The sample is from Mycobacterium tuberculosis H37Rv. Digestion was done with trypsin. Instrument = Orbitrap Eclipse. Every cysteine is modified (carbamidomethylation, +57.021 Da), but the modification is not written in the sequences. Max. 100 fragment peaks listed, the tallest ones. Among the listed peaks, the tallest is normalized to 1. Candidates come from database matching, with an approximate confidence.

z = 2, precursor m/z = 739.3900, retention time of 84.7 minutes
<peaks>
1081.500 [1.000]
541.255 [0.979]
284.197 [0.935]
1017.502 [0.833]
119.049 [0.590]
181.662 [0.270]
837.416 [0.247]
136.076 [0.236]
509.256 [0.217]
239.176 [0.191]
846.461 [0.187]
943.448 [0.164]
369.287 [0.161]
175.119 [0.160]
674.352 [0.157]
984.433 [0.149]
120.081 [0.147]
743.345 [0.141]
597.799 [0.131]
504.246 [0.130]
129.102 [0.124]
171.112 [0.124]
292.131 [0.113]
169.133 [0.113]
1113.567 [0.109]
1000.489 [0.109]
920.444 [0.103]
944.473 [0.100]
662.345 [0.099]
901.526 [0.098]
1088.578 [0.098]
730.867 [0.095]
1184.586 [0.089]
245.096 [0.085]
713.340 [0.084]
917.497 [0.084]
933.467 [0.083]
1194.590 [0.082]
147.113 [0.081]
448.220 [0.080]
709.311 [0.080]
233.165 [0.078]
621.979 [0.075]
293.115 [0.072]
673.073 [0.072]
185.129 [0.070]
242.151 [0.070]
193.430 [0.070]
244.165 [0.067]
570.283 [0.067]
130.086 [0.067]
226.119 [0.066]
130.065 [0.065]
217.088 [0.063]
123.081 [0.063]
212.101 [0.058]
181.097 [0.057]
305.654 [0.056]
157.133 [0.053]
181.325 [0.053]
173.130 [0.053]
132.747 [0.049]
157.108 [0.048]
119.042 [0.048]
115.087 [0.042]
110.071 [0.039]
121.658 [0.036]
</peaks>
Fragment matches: 147.11 = y1 +K | 504.25 = y4 +NQD | 674.35 = y6 +AV | 837.42 = y7 +Y | 984.43 = y8 +M[+15.9949] | 1081.50 = y9 +P | 541.26 = y9 2+ | 1194.59 = y10 +L | 597.80 = y10 2+ | 171.11 = b2 +LG | 284.20 = b3 +L | 1088.58 = b10 | 129.10 = y1-H2O | 130.09 = y1-NH3 | 1017.50 = y9-CH4SO | 509.26 = y9-CH4SO 2+ | 730.87 = p-NH3 2+ | 245.10 = int PM[+15.9949] | 448.22 = int YAVN | 136.08 = immonium Y
Leading candidate: LGLLPM[+15.9949]YAVNQDK, probability 99%
Molecular formula: C66H108N16O20S | Error: +0.5 ppm | Backbone bonds with an ion: 9 of 12 | Protein: Riboflavin biosynthesis protein RibBA (ribBA, P9WHF1) | Residues: 69-81 | Neutral mass: 1476.765 Da | Residues whose order the peaks leave open: L1-G2, A8-V9, Q11-D12